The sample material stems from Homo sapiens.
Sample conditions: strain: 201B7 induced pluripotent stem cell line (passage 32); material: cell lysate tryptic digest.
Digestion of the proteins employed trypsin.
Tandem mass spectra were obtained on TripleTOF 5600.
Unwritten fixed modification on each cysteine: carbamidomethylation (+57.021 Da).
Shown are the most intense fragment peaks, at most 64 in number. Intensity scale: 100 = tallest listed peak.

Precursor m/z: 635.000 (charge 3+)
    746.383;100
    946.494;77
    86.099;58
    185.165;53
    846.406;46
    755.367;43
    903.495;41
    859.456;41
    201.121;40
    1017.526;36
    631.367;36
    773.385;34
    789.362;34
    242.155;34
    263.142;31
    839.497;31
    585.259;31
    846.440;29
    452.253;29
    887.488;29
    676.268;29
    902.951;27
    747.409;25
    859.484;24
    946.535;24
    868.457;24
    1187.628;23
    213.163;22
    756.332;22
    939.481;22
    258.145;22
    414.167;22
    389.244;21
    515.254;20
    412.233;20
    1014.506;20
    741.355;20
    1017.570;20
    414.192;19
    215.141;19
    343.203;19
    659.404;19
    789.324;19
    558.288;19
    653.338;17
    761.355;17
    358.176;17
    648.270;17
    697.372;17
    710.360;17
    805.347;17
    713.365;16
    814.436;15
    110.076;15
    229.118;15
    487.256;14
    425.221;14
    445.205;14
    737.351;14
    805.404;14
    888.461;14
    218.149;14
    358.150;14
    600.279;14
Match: EMLQTLGLASIDELIEK
Assignment confidence: 0.99
Formula: C83H143N19O29S
Monoisotopic mass: 1902.0020 Da
Explained intensity: 33%
Bond coverage: 8 of 16
From protein: Glycine dehydrogenase (decarboxylating), mitochondrial (GLDC, P23378)
Location: 77-93
Protein's organism: Homo sapiens
Precursor neutral mass: 1901.978 Da
Stretches of unproven order: M2-G7, E13-L14, I15-K17
What each peak is:
m/z 86.10: Imm-L/I
m/z 258.15: y2-H2O
m/z 389.24: y3
m/z 585.26: b5-H2O
m/z 631.37: y5
m/z 746.38: y6
m/z 755.37: b7-H2O
m/z 773.39: b7
m/z 859.48: y7
m/z 868.46: b8-H2O
m/z 887.49: y16++
m/z 939.48: b9-H2O
m/z 946.49: y8
m/z 1017.53: y9